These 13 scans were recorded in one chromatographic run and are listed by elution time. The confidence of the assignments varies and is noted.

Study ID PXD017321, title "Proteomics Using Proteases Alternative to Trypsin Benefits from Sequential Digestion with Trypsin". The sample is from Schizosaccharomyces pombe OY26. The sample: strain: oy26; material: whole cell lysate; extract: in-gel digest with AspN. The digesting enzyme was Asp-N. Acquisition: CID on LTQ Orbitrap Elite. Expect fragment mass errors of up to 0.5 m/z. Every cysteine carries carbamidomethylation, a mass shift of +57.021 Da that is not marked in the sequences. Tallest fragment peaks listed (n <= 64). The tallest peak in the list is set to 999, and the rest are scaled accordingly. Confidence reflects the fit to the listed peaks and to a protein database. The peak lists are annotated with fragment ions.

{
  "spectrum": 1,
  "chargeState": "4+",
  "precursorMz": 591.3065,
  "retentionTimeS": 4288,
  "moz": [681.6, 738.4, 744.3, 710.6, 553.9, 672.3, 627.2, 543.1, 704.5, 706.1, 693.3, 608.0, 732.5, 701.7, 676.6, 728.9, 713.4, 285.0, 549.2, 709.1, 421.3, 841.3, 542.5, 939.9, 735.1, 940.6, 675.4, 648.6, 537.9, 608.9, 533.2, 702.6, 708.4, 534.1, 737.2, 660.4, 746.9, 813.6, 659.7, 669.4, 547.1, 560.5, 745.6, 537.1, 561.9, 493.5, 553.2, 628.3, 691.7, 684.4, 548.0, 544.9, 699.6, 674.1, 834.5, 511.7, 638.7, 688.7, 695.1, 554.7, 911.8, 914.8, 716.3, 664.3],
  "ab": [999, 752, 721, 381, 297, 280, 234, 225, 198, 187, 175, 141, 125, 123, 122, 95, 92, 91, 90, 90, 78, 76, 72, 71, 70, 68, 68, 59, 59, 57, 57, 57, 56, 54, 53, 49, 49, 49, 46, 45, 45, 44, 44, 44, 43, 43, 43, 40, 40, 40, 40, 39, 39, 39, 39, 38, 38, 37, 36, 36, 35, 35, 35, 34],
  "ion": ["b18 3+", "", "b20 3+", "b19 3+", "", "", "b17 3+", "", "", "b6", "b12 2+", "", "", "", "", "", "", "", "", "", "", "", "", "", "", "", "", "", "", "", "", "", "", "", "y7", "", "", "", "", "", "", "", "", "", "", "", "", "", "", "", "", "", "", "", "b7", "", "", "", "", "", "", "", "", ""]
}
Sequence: DVKSYIKSSGYRQIPVGYSTN
Confidence: 0.99
Other contenders: none

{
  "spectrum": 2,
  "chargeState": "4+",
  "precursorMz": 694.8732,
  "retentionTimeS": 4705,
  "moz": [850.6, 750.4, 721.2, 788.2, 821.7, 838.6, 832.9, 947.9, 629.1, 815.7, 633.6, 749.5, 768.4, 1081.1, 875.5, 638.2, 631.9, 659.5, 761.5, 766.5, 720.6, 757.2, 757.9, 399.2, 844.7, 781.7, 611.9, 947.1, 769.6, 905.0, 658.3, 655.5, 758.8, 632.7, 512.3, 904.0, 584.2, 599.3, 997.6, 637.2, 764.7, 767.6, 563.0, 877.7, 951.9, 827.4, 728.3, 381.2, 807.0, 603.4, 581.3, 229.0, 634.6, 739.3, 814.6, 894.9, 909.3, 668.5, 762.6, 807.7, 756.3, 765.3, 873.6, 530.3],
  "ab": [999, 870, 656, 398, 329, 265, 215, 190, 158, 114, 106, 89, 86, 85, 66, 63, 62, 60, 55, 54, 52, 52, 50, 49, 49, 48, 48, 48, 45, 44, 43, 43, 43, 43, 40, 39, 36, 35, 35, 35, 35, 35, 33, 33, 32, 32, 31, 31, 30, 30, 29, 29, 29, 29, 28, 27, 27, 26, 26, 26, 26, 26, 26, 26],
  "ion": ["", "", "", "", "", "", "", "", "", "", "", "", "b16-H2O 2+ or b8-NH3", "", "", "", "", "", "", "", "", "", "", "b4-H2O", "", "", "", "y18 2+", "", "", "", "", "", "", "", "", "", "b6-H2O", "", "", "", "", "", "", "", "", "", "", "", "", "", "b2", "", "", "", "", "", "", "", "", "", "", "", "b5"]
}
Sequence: DLSTLSPAVSGPNSVKVYNSAATLEKK
Confidence: 0.90
Other contenders: none

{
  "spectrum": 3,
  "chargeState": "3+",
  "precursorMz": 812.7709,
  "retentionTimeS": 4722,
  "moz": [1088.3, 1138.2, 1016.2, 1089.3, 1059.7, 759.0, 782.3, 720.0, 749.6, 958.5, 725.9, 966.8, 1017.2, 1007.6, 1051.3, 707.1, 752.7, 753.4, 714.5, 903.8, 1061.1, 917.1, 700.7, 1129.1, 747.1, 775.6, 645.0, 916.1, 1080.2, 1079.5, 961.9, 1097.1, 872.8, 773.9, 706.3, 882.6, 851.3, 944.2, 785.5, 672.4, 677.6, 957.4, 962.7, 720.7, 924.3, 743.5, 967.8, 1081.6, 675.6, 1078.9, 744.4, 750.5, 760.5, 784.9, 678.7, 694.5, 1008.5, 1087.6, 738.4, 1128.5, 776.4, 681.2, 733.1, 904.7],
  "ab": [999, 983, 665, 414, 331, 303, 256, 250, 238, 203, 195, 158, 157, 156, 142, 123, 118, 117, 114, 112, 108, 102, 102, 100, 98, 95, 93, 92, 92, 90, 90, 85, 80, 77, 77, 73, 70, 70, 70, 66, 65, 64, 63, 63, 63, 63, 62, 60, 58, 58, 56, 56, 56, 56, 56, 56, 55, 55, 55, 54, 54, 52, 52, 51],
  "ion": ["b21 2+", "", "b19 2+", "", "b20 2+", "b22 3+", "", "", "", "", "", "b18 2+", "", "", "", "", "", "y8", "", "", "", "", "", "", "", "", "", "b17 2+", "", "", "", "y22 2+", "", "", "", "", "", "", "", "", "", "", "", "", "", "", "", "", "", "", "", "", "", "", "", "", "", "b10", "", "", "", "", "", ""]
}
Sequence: DKTGTLTKNKLSLGEPFTVSGVSG
Confidence: 0.90
Other contenders: none

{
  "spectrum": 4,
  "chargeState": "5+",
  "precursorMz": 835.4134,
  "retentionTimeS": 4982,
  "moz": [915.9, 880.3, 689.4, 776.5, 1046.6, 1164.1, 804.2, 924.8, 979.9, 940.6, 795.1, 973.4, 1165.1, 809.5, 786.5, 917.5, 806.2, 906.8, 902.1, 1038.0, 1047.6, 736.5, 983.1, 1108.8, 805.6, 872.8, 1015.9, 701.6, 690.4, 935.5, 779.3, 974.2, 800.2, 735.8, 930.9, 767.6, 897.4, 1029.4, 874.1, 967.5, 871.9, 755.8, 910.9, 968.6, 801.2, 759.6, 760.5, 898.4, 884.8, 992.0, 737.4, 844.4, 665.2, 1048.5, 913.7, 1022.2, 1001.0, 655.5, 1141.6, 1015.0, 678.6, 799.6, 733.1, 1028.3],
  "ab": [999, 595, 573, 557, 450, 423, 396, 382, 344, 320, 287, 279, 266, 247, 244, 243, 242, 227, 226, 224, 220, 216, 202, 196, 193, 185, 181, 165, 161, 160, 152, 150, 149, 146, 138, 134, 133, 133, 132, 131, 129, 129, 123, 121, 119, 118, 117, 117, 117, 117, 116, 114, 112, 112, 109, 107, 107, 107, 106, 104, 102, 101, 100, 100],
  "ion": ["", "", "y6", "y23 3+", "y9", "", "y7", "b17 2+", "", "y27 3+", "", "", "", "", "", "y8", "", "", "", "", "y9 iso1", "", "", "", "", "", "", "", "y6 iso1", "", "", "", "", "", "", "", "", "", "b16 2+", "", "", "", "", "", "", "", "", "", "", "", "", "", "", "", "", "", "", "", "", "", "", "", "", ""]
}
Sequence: DGQSGRSKGYGYVDFETPEAAKAAVAANGTKEIDGRMVNL
Confidence: 0.90
Other contenders: none

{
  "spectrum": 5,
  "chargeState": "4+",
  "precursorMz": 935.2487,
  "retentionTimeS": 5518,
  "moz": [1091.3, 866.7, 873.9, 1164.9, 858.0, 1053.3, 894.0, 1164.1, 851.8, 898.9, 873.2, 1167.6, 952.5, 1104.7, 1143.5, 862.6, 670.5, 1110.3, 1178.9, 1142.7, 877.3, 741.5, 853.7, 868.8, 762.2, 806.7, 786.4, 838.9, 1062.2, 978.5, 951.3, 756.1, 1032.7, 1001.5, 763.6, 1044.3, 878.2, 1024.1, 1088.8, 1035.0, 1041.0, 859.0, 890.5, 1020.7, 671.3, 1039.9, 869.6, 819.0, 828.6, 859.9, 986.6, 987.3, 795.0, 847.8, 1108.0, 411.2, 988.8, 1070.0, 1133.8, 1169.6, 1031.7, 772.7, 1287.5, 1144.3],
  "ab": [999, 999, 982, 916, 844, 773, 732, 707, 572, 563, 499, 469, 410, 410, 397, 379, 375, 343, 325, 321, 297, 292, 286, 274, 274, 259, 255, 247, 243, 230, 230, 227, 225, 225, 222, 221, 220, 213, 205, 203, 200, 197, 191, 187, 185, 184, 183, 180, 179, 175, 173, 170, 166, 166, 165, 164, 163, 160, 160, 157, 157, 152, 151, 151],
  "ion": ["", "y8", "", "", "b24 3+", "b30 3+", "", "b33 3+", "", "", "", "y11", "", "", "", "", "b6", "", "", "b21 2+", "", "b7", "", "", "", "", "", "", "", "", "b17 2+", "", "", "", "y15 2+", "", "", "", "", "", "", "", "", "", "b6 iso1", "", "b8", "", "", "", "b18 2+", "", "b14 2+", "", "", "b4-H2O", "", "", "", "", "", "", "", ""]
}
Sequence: DLTVKLAKPTNYEDIKAAIKAASEGPM(+15.99)KGVLGYTE
Confidence: 0.90
Other contenders: none

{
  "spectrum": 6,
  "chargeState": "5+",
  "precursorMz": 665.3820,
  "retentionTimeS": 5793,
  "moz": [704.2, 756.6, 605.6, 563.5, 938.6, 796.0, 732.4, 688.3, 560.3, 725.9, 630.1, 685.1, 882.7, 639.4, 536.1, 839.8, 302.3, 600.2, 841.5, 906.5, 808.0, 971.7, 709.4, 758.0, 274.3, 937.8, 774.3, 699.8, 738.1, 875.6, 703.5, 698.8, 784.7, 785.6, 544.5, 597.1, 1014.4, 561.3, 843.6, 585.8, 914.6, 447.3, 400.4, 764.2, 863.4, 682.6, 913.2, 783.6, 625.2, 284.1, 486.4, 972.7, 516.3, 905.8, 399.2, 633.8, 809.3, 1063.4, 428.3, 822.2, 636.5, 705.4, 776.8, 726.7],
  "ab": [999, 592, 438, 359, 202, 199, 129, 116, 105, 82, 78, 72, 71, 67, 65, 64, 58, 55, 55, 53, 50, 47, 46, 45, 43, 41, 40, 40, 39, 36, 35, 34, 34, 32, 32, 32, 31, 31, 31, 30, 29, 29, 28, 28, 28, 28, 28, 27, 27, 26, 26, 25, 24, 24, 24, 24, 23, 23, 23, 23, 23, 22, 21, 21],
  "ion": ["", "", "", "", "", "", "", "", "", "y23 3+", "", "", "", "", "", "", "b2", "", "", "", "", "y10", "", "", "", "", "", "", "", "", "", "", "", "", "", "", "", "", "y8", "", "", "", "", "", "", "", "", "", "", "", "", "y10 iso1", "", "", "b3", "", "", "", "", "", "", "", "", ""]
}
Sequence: DWPLPAKMPLIGGHEGAGVVVKVGAGVTRLKIG
Confidence: 0.90
Other contenders: none

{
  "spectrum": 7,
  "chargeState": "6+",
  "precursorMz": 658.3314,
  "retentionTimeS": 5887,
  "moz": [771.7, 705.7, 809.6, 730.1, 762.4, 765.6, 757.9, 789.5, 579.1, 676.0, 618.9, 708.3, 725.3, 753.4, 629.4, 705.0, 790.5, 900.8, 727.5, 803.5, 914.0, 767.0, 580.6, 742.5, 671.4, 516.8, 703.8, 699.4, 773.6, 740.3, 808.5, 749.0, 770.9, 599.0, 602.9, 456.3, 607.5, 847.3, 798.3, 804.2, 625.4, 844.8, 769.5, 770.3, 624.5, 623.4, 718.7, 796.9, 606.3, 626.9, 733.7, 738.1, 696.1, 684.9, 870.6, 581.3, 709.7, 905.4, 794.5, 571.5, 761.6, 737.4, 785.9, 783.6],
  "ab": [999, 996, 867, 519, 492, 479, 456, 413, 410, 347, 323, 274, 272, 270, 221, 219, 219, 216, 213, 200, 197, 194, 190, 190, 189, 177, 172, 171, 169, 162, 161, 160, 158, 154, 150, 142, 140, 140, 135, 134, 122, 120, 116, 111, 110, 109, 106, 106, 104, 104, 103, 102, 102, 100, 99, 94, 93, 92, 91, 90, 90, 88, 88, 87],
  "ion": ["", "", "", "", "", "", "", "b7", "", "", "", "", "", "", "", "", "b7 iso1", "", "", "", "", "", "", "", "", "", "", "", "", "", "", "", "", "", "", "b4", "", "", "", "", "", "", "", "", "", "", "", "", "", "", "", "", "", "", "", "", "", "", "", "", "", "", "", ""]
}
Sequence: DKLVGEFIESECINPTFIIGHPQMMSPLAKYHRS
Confidence: 0.90
Other contenders: none

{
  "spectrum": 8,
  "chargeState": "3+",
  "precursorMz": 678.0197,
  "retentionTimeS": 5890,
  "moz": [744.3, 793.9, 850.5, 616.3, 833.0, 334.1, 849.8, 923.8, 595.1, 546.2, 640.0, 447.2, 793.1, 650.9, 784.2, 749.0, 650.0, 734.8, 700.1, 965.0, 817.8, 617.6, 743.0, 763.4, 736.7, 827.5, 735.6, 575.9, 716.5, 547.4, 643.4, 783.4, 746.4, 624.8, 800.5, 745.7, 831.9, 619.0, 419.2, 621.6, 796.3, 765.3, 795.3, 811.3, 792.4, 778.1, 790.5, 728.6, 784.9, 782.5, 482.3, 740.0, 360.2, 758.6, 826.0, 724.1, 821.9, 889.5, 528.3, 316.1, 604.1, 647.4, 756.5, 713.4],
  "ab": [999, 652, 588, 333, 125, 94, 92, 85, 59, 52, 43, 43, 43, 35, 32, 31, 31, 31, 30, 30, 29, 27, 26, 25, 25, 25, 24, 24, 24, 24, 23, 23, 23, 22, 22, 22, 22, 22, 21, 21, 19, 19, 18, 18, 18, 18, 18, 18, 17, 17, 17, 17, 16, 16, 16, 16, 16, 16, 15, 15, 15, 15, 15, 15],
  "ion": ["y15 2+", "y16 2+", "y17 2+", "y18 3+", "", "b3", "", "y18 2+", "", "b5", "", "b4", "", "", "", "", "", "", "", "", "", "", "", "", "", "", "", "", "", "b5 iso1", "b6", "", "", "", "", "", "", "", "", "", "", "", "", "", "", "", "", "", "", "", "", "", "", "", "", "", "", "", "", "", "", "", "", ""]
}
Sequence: DAM(+15.99)IVPGSGLVKKMAEAEGL
Confidence: 0.90
Other contenders: none

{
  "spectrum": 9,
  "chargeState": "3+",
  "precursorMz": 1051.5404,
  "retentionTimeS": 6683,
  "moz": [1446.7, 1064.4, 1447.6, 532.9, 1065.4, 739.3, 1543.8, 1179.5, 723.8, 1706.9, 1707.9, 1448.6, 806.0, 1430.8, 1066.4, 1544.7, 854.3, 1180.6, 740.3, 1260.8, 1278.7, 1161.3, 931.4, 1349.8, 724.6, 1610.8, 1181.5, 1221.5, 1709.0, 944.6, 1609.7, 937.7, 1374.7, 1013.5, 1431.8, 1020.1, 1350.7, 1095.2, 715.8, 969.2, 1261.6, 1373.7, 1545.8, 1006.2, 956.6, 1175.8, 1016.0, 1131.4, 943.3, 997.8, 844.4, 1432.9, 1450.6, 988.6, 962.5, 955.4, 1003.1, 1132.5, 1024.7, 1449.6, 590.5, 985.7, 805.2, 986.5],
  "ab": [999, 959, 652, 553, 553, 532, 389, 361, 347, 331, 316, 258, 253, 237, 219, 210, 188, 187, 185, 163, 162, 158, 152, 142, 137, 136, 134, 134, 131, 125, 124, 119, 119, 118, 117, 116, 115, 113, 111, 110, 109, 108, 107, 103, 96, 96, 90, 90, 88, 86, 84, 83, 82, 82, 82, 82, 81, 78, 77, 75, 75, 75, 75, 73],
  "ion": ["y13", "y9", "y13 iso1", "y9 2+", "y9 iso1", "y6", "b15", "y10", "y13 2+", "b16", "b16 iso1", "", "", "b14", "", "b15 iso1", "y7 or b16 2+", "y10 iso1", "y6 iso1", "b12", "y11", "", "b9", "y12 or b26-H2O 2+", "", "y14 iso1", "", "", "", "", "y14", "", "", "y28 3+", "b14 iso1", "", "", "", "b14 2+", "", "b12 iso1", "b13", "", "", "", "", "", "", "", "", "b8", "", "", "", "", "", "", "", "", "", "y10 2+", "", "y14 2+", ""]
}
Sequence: DATTVLSRSISELGIYPAVDPLDSKSRMM
Confidence: 0.99
Other contenders: none

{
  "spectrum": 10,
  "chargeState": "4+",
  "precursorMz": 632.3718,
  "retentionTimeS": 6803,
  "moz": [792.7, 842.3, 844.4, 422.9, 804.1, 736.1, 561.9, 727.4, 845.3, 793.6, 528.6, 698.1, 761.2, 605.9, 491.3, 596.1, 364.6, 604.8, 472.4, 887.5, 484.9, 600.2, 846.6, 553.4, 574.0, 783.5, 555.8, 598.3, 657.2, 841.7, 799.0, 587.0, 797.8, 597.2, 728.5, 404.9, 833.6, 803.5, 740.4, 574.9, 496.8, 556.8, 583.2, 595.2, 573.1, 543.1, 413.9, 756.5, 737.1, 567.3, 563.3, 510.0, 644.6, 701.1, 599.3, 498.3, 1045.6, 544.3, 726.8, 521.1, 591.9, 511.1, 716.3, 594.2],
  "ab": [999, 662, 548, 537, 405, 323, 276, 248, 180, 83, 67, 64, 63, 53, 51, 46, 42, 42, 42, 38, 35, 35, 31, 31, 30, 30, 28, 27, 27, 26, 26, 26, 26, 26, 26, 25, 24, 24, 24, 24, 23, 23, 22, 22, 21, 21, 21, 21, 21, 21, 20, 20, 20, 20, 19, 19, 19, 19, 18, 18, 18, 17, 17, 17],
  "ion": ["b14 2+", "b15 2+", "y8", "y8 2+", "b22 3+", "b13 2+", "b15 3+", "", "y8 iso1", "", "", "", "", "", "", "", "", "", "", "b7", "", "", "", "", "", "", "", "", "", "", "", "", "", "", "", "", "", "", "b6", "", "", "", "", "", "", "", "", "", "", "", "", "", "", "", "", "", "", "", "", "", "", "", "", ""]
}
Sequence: DRLLIEFGTKILAIVPGRVSTEV
Confidence: 0.99
Other contenders: none

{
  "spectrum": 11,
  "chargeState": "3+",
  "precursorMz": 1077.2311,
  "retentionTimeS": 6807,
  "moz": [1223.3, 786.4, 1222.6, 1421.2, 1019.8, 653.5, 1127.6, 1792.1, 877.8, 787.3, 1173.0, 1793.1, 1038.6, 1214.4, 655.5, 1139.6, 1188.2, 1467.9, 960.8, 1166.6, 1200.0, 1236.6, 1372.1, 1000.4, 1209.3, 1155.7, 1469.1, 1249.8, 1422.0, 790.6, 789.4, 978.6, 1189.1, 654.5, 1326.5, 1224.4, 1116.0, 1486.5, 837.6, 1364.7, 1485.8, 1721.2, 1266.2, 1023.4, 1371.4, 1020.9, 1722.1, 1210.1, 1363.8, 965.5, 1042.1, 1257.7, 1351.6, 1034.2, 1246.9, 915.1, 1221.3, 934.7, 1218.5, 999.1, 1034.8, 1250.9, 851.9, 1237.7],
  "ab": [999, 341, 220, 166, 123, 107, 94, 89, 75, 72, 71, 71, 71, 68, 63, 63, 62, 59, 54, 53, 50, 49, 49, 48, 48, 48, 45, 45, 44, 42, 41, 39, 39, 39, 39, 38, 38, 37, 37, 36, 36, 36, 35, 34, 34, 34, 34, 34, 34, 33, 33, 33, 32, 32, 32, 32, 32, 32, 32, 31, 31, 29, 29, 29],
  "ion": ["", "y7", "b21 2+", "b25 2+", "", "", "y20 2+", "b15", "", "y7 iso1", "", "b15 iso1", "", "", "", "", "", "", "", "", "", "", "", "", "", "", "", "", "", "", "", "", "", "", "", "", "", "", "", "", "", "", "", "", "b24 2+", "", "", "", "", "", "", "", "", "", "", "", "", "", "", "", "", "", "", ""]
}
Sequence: DIVVCNLYPFRETIAKPNVTIPEAVEEI
Confidence: 0.90
Other contenders: none

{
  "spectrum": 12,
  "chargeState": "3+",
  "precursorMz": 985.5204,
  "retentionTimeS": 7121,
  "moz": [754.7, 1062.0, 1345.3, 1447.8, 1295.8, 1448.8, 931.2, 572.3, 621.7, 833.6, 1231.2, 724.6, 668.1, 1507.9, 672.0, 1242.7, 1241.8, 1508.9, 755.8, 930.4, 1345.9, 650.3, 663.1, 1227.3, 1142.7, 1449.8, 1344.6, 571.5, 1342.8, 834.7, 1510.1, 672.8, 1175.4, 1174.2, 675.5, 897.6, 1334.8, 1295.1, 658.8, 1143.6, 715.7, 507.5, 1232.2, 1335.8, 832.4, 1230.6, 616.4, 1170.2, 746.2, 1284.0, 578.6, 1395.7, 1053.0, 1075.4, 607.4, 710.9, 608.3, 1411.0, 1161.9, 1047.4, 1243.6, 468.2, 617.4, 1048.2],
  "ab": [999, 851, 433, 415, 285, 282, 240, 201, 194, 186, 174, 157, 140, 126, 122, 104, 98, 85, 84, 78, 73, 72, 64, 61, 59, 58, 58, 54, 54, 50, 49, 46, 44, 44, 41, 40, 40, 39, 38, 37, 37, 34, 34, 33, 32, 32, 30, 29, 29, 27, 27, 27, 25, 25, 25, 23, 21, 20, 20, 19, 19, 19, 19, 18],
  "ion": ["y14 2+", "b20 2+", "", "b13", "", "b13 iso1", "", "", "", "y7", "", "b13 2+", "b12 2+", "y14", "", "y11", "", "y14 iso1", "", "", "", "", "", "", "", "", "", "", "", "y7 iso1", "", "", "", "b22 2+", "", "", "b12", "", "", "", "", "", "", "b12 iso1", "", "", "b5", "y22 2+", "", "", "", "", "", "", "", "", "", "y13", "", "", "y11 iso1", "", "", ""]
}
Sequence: DCNLLGKFELSGIPPAPRGVPQIEVTF
Confidence: 0.90
Other contenders: none

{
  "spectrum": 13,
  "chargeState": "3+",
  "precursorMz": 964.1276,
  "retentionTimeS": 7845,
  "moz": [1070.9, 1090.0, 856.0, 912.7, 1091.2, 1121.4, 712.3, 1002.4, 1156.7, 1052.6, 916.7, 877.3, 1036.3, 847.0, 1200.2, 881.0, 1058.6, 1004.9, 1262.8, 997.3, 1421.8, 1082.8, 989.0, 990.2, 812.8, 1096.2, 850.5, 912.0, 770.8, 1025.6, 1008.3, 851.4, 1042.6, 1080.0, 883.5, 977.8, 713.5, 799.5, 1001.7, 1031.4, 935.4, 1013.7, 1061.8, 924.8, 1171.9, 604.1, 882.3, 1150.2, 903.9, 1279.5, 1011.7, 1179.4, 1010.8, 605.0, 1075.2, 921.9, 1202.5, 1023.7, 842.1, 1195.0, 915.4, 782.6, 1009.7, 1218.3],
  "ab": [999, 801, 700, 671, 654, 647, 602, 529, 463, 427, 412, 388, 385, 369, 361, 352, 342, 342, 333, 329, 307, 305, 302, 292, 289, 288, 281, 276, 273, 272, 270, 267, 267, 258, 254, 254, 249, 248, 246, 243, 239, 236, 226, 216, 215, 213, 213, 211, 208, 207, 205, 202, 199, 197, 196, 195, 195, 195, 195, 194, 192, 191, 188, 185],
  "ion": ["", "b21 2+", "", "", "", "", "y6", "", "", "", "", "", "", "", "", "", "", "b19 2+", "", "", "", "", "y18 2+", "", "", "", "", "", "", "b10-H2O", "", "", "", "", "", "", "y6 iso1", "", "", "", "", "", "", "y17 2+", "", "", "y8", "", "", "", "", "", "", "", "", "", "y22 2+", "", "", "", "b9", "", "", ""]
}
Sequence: DATAQMAILQFM(+15.99)SAGMPEVAVPVTVHC
Confidence: 0.45
Other contenders: DATAQMAILQFMSAGM(+15.99)PEVAVPVTVHC 0.40; another sequence or form 0.15
The doubt is over which residue is modified.